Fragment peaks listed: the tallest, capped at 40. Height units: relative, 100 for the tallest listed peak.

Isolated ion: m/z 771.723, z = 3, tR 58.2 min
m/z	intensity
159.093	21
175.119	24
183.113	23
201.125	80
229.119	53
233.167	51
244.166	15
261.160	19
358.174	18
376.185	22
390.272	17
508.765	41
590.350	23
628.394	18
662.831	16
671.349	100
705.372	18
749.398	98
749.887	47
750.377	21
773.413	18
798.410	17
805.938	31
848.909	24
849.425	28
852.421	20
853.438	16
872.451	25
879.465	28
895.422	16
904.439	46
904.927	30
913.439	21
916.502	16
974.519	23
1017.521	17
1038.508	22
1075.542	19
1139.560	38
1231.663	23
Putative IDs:
1. EVFIQTLDDLTWM[Oxidation]DAETK[Methyl]K, medium
2. EVFIQTLDDLTWM[Oxidation]DAETKK[Methyl], very low
Protein's organism: Homo sapiens
Precursor neutral mass: 2312.147 Da
Assignments for the first candidate:
159.093	21	imm(W)
175.119	24	?
183.113	23	?
201.125	80	a_2
229.119	53	b_2
233.167	51	?
244.166	15	?
261.160	19	?
358.174	18	b_3-H2O
376.185	22	b_3
390.272	17	y_3
508.765	41	?
590.350	23	y_5
628.394	18	?
662.831	16	?
671.349	100	?
705.372	18	y_6
749.398	98	?
749.887	47	?
750.377	21	?
773.413	18	?
798.410	17	?
805.938	31	?
848.909	24	y_14++
849.425	28	?
852.421	20	y_7
853.438	16	?
872.451	25	?
879.465	28	?
895.422	16	?
904.439	46	y_15-NH3++
904.927	30	?
913.439	21	?
916.502	16	?
974.519	23	?
1017.521	17	?
1038.508	22	y_8
1075.542	19	y_9-CH4SO
1139.560	38	y_9
1231.663	23	?

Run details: Origin (species): Homo sapiens. Pediatric focal segmental glomerulosclerosis patients were compared by steroid response to find proteins and pathways linked to steroid resistance. Formalin-fixed paraffin-embedded renal biopsies from steroid-sensitive and steroid-resistant patients were profiled by label-free LC-MS/MS proteomics. Experimental condition: material: kidney biopsy, formalin-fixed paraffin-embedded; clinical group: focal segmental glomerulosclerosis (children). Enzyme: trypsin. MS2 spectra: HCD, acquired on Q Exactive HF.